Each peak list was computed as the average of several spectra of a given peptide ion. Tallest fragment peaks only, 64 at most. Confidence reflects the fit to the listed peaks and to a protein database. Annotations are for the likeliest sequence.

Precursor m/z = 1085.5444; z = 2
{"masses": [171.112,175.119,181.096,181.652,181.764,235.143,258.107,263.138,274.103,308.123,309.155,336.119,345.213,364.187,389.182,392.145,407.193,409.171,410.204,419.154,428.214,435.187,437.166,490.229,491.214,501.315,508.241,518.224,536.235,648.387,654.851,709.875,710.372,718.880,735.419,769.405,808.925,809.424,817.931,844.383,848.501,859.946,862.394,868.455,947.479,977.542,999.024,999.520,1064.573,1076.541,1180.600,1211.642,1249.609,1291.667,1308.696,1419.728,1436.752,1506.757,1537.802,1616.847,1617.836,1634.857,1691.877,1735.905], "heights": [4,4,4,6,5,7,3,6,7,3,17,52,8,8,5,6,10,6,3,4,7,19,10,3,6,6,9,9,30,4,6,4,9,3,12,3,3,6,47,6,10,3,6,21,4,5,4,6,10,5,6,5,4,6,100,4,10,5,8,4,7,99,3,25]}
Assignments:
235.143  YV-CO internal
263.138  YV internal
308.123  a(3)
336.119  b(3)
345.213  y(3)
364.187  YVT internal
407.193  a(4)
428.214  TPTQ internal
435.187  b(4)
501.315  y(4)
508.241  a(5)
518.224  b(5)-H2O
536.235  b(5)
648.387  y(5)
654.851  y(11)++
709.875  y(12)-H2O++
710.372  y(12)-NH3++
718.880  y(12)++
735.419  y(6)
769.405  y(13)++
808.925  y(14)-H2O++
809.424  y(14)-NH3++
817.931  y(14)++
844.383  b(8)-H2O
848.501  y(7)
859.946  y(15)-NH3++
862.394  b(8)
868.455  y(15)++
977.542  y(8)
999.520  y(17)++
1064.573  y(9)
1076.541  precursor-H2O++
1211.642  y(10)
1291.667  y(11)-NH3
1308.696  y(11)
1419.728  y(12)-NH3
1436.752  y(12)
1537.802  y(13)
1616.847  y(14)-H2O
1617.836  y(14)-NH3
1634.857  y(14)
1735.905  y(15)
Possible sequences: {"GDYVTPTQPFSELSFRPTK": "99%"}
Modified residues: none
Formula: C99H148N24O31
Monoisotopic mass: 2169.0742 Da
Backbone bonds with an ion: 15 of 18
Source protein: Quinoprotein glucose dehydrogenase (gcd, P15877)
Residues: 523-541
Residues the ladder does not order: G1-D2, P17-K19

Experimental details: The sample is from Escherichia coli. Fragmentation was done with HCD.